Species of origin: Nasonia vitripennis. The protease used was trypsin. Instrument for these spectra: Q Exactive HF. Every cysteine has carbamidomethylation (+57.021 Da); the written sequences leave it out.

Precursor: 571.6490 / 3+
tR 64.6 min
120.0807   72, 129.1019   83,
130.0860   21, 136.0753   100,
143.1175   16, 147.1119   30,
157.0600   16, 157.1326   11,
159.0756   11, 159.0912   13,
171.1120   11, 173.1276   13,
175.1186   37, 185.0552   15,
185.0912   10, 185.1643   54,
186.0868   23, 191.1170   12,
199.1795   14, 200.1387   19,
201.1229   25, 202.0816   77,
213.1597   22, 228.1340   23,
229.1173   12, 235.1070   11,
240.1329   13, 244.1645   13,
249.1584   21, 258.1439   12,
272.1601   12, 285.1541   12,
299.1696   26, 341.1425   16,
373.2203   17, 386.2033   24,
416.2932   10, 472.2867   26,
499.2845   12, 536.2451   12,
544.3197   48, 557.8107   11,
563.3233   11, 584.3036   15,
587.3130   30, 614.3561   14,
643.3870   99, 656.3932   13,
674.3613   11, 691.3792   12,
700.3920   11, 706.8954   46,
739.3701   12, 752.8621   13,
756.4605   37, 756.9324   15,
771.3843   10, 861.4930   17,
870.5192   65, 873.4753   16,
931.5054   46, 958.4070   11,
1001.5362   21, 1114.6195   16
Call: SNVGQLLQENVDRLK - confident, 99%
PTMs: none; Monoisotopic mass: 1711.9217 Da; Explained intensity: 25%
Matched peaks: 147.1119 y1 | 416.2932 y3 | 873.4753 y7 | 1001.5362 y8 | 1114.6195 y9 | 557.8107 y9++ | 614.3561 y10++ | 706.8954 y12++ | 202.0816 b2 | 129.1019 y1-H2O | 130.0860 y1-NH3 | 200.1387 y3-NH3++ | 185.0552 b2-NH3 | 341.1425 b4-NH3
Likely interfering peptide: TGINIVANALR (2+), giving 159.0756 b2 | 175.1186 y1 | 272.1601 b3 | 386.2033 b4 | 499.2845 b5 | 544.3197 y5 | 643.3870 y6 | 870.5192 y8